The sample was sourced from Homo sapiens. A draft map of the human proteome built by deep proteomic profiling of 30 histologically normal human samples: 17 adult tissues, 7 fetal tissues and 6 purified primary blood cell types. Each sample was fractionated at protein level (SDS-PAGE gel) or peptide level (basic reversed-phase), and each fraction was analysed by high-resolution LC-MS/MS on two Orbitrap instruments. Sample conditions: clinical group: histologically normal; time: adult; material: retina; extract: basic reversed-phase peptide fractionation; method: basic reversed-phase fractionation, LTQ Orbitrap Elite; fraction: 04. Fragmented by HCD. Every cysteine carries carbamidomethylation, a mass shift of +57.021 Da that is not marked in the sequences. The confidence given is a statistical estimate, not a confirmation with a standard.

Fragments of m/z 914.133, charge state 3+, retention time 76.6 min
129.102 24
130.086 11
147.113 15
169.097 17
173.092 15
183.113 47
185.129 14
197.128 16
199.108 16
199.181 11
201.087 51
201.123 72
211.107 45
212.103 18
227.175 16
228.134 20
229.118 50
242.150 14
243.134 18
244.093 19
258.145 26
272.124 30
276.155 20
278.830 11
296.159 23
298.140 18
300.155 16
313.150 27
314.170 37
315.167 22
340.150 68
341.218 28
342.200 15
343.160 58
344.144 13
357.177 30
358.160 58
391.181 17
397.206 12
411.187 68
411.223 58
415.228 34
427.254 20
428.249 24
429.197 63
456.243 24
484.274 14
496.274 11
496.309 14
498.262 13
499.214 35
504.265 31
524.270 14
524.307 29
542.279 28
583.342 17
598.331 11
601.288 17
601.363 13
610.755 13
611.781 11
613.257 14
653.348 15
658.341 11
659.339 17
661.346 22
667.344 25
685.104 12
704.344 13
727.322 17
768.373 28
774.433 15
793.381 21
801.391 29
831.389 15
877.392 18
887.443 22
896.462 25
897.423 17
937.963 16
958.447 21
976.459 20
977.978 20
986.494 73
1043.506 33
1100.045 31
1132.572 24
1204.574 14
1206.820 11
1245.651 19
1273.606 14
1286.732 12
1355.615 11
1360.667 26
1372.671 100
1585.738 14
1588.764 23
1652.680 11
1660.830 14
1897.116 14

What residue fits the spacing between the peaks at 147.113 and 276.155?
Observed 129.042, residue mass 129.043, matched to glutamate (E).

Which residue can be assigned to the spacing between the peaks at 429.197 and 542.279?
Observed difference: 113.082. Matching residue: leucine or isoleucine (L/I). Residue mass: 113.084.

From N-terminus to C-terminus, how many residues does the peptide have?
A total of 25 residues.

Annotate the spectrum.
y1 +K	147.113
y2 +E	276.155
y6	661.346
y7 +L	774.433
y10 +KDD	1132.572
y11 +L	1245.651
y16^2	887.443
y17^2 +T	937.963
y18^2 +P	986.494
y19^2 +N	1043.506
y20^2 +I	1100.045
b2 +EV	229.118
b3 +E	358.160
b4 +A	429.197
b5 +I	542.279
y1-H2O	129.102
y1-NH3	130.086
y2-H2O	258.145
y18-NH3^2	977.978
b2-H2O	211.107
b3-H2O	340.150
b4-H2O	411.187
b5-H2O	524.270
a2	201.123
internal EAI-H2O	296.159
internal VEA	300.155
internal NPT	313.150
internal EAI	314.170
internal IIN	341.218
internal IDL	342.200
internal DID	344.144
internal EAII	427.254
internal PTNAD	499.214

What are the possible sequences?
EVEAIINPTNADIDLKDDLGNTLEK
Estimated confidence: confident

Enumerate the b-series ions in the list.
b2, b3, b4 and b5.

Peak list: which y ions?
y1, y2, y6, y7, y10, y11, y16, y17, y18, y19 and y20.